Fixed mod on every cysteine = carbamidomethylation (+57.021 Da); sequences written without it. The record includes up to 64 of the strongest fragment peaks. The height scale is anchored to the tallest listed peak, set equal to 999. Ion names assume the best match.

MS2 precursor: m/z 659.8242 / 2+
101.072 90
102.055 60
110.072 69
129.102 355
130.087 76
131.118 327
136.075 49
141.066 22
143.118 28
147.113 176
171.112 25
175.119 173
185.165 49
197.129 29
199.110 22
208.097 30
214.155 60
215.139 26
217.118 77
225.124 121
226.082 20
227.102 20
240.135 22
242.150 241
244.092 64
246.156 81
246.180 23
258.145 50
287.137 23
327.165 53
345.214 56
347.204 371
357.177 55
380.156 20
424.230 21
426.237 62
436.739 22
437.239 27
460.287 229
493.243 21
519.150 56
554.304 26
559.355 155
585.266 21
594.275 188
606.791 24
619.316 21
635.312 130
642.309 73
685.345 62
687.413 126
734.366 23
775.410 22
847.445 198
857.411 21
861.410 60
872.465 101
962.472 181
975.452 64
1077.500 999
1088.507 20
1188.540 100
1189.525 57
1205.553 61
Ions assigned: 101.072 -> imm Q; 175.119 -> y1; 197.129 -> internal IT-H2O; 214.155 -> a2; 215.139 -> internal IT; 225.124 -> b2-NH3; 242.150 -> b2; 244.092 -> internal QD; 246.156 -> y2; 347.204 -> y3; 357.177 -> b3; 424.230 -> y7++; 460.287 -> y4; 519.150 -> internal QDDC; 559.355 -> y5; 594.275 -> y10-H2O++; 687.413 -> y6; 847.445 -> y7; 962.472 -> y8; 1077.500 -> y9; 1188.540 -> y10-NH3; 1205.553 -> y10
ID: IQDDCQVITAR
Assignment confidence: near certain
Error: -0.6 ppm
Share of listed intensity explained: 59%
Cleavages seen: 10 of 10
Source protein: Vacuolar protein sorting-associated protein 51 homolog (VPS51, Q9UID3)
Position in protein: 222-232
Neutral mass: 1317.634 Da

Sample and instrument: The biological source of the sample is Homo sapiens. Conditions of this sample: run type: fraction series; strain: Hep3B; material: cells; health: hepatocellular carcinoma; method: Q Exactive, data-dependent LC-MS/MS; fraction: fraction 20. Fragmentation = HCD.